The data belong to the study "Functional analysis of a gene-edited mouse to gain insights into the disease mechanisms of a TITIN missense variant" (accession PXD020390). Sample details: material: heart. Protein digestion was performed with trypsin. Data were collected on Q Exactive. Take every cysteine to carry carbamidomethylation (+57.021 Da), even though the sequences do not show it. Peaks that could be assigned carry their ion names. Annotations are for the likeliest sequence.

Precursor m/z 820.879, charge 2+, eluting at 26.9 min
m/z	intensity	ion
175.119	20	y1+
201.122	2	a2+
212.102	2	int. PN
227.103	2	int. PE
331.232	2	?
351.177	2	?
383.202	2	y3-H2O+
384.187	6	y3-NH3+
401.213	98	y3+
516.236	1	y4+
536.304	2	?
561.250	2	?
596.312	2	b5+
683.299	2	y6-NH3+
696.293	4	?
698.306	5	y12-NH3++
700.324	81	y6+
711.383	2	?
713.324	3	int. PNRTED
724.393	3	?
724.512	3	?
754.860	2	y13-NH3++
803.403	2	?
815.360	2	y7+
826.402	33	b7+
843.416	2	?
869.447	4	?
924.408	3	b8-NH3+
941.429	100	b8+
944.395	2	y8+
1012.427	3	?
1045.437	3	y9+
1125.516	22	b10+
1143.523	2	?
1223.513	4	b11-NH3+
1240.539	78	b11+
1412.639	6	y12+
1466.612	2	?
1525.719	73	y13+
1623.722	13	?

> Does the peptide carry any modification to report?
No modifications to list.

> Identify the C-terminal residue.
Residue: arginine (R).

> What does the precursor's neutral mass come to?
In daltons, 1639.743, from (m/z − 1.00728) × 2.

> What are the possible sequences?
DLPNRTEDPSDPER
Reliability: confident, 99%

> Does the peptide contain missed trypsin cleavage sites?
1 missed, following R5.